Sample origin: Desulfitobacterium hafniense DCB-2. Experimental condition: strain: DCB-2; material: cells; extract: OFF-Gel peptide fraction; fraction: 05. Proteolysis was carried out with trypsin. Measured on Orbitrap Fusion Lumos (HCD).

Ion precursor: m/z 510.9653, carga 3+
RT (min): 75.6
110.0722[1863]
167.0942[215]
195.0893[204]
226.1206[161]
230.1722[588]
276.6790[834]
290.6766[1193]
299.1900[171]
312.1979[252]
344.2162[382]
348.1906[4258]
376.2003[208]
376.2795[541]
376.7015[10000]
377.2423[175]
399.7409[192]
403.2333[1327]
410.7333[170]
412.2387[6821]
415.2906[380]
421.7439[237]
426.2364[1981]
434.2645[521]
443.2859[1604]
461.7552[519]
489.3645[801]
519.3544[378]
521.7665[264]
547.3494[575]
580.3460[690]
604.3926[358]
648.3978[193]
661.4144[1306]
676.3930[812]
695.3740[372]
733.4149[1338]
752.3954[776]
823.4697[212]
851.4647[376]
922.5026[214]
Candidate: [TMT6plex]-FGIEGHGDLK[TMT6plex]
ID confidence: 99%
Lower-ranked matches: nothing close
Mods: a TMT 6/10/11-plex tag on the N-terminus and a TMT 6/10/11-plex tag on K10
Monoisotopic mass: 1529.8608 Da
Species: Desulfitobacterium hafniense
Observed mass: 1529.874 Da
Peptide ends: one end was not made by the enzyme
Fragment annotation: 376.28 = y1 | 489.36 = y2 | 604.39 = y3 | 661.41 = y4 | 399.74 = y5++ | 377.24 = b1 | 434.26 = b2 | 547.35 = b3 | 676.39 = b4 | 733.41 = b5 | 521.77 = b8++ | 519.35 = a3 | 648.40 = a4 | 110.07 = immonium H | 230.17 = cleaved tag